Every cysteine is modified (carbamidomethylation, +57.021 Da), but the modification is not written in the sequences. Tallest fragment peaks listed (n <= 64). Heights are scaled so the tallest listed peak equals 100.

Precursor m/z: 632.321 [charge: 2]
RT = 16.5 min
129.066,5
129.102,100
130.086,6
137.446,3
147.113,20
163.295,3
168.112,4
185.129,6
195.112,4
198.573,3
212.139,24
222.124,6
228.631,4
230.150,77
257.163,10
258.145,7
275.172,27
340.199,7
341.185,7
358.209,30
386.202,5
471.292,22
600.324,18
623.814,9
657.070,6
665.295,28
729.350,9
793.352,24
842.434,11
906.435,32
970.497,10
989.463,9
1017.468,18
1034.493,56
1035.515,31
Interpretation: TKQIQNM[+15.9949]EQK (confidence 99%)
Share of listed intensity explained: 88% | Backbone bonds with an ion: 6 of 9 | Species: Homo sapiens | Neutral mass: 1262.627 Da | Order taken from the database: T1-K2, N6-E8
Peak assignments: 147.113 is y1, 275.172 is y2, 665.295 is y5, 793.352 is y6, 906.435 is y7, 1034.493 is y8, 230.150 is b2, 358.209 is b3, 471.292 is b4, 989.463 is b8, 129.102 is y1-H2O, 130.086 is y1-NH3, 257.163 is y2-H2O, 258.145 is y2-NH3, 386.202 is y3-H2O, 729.350 is y6-CH4SO, 842.434 is y7-CH4SO, 970.497 is y8-CH4SO, 1017.468 is y8-NH3, 212.139 is b2-H2O, 340.199 is b3-H2O, 341.185 is b3-NH3, 600.324 is prec-CH4SO++, 623.814 is prec-NH3++

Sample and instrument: Taxonomy: Homo sapiens. The peptides result from digestion with trypsin. Peptides were fragmented with HCD.